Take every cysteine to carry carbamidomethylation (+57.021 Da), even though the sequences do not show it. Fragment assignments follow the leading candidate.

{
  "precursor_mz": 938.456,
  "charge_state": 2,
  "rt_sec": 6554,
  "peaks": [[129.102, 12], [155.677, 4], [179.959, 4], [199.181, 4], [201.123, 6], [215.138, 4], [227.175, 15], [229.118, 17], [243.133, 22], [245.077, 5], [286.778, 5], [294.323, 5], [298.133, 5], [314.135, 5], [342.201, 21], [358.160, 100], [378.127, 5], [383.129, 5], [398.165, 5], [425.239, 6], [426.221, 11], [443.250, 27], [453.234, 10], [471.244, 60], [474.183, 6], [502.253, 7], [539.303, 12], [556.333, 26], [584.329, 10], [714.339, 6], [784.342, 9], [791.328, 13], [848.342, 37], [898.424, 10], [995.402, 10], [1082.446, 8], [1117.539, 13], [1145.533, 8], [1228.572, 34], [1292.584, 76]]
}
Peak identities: 791.33 [y7] | 848.34 [y8] | 995.40 [y9] | 1082.45 [y10] | 1292.58 [y12] | 243.13 [b2] | 358.16 [b3] | 471.24 [b4] | 584.33 [b5] | 229.12 [y2-H2O] | 784.34 [y8-CH4SO] | 453.23 [b4-H2O] | 215.14 [a2] | 443.25 [a4] | 556.33 [a5] | 199.18 [internal-LL-CO] | 201.12 [internal-LS] | 227.18 [internal-LL] | 245.08 [internal-ED] | 342.20 [internal-DLL] | 398.17 [internal-GPDQ]
Best match: LEDLLPLSFGPDQM(+15.99)GVE - near certain, 98%
Modified residues: oxidation on M14 | Formula: C83H130N18O29S | Calculated monoisotopic mass: 1874.8972 Da | Taxon: Sordaria macrospora | Observed mass: 1874.897 Da

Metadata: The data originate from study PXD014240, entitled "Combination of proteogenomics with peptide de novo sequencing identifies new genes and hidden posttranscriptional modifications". The sample was obtained from Sordaria macrospora. Conditions of this sample: strain: R19027 (wild type); genotype: wild type; genome: PRJNA391581; material: mycelium; time: 7 days; medium: BMM liquid medium; method: trypsin digestion, pH 8. Cleaved with trypsin.